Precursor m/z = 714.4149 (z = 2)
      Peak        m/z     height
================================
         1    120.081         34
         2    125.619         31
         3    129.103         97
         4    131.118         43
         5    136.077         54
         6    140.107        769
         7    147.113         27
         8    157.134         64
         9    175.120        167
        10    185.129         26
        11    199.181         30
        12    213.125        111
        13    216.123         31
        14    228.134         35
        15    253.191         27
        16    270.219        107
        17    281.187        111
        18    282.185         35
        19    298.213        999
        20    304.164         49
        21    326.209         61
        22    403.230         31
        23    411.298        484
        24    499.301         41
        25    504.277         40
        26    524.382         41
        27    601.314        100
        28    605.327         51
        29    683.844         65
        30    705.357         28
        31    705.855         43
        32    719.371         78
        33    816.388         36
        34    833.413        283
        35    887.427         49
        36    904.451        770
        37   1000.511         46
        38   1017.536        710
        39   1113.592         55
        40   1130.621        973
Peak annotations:
- y1 +R, 175.120
- y2 +E, 304.164
- y3 +V, 403.230
- y4 +T, 504.277
- y5 +T, 605.327
- y6 +N, 719.371
- y7 +N, 833.413
- y8 +A, 904.451
- y9 +I, 1017.536
- y10 +L, 1130.621
- b2 +LK[+56.0262], 298.213
- b3 +L, 411.298
- b4 +I, 524.382
- y7-NH3, 816.388
- y8-NH3, 887.427
- y9-NH3, 1000.511
- y10-NH3, 1113.592
- b2-NH3, 281.187
- a2, 270.219
- int(IA-CO), 157.134
- int(IA), 185.129
Top hit: LK[+56.0262]LIANNTTVER 90%
Modified residues: propionylation on K2
Monoisotopic mass: 1426.8144 Da
Error: +0.6 ppm
Bond coverage: 10 of 11
Protein: Actin-like protein 6A (ACTL6A, O96019)
Location: 378-389
Order not fixed by the main ion series: L1-K2

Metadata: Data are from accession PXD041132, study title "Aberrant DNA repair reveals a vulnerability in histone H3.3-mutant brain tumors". Sample species: Homo sapiens. Digestion enzyme: trypsin. MS instrument: Q Exactive HF | fragmentation: HCD.